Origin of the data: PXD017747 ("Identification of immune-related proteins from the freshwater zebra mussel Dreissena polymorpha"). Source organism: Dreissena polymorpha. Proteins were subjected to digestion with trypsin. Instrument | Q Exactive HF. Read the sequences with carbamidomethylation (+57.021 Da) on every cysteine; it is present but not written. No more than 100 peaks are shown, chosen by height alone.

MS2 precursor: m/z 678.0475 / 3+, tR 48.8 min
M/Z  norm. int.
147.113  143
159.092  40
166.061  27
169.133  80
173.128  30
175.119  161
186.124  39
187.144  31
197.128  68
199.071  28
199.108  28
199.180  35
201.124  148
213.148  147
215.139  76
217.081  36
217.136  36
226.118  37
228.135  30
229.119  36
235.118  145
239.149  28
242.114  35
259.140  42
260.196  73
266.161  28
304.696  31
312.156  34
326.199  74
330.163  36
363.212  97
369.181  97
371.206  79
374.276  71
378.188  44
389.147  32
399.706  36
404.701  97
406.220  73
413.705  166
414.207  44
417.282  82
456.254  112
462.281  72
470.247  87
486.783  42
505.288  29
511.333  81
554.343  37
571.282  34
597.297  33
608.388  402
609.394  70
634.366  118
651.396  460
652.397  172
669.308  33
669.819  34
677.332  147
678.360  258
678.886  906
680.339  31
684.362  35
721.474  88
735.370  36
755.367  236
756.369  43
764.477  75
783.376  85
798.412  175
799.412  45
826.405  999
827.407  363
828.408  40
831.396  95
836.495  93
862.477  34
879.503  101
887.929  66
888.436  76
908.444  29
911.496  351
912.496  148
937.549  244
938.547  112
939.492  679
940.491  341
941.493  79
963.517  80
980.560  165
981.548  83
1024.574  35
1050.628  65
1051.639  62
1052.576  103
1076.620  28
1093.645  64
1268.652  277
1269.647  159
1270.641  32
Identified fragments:
147.11 y1
187.14 int IT-CO
197.13 int IT-H2O
199.07 int TD-H2O
201.12 int DI-CO
215.14 int IT
217.08 int TD
226.12 b4-NH3 2+
229.12 int DI
235.12 int PH
239.15 b2-NH3
312.16 int ITD-H2O
326.20 y5 2+
330.16 int ITD
369.18 b7-H2O 2+
371.21 b3
378.19 b7 2+
404.70 b8-H2O 2+
406.22 int PHK(carb)
413.71 b8 2+
414.21 b8 2+ isotope
417.28 y3
470.25 b9 2+
505.29 int PHK(carb)V
554.34 y4
597.30 b5
634.37 y5-NH3
651.40 y5
652.40 y5 isotope
680.34 b6-H2O
755.37 b7
756.37 b7 isotope
764.48 y6
798.41 a8
799.41 a8 isotope
826.41 b8
827.41 b8 isotope
828.41 b8 2nd isotope
862.48 y7-NH3
879.50 y7
911.50 a9
912.50 a9 isotope
939.49 b9
940.49 b9 isotope
941.49 b9 2nd isotope
963.52 y8-NH3
980.56 y8
1024.57 a10
1052.58 b10
1076.62 y9-NH3
1093.65 y9
1268.65 b12
1269.65 b12 isotope
1270.64 b12 2nd isotope
Putative IDs:
#1 VRDPETGAIITDIPHK(carb)VK	85%
Monoisotopic mass: 2031.1113 Da; Matched intensity: 62%; Bonds covered: 12 of 17; Protein: Uncharacterized protein (DPMN_037781, A0A9D4ME16); Location: 81-98; Precursor neutral mass: 2031.121 Da